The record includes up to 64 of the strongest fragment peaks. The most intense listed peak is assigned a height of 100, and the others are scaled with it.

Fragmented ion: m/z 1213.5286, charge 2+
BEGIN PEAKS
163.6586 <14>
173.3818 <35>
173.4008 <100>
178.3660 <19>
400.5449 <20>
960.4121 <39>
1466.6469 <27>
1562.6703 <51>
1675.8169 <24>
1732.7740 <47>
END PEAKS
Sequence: LQC[Carbamidomethyl]YEGIDSTQ[Deamidated]AVYDWDYAK, tentative, 55% / none of these, tentative, 45%
Neutral mass: 2425.043 Da
Interpreted peaks:
960.4121	y7+
1466.6469	b13+
1562.6703	y13+
1732.7740	y15+

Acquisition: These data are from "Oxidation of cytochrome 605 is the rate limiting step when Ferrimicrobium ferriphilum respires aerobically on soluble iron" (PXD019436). Species: Ferrimicrobium acidiphilum DSM 19497. Experimental condition: run type: fraction series; strain: DSM 19497; material: cells; fraction: basic reverse phase fraction 07. Protease for the digest: trypsin. Run on Orbitrap Fusion, fragmented with HCD.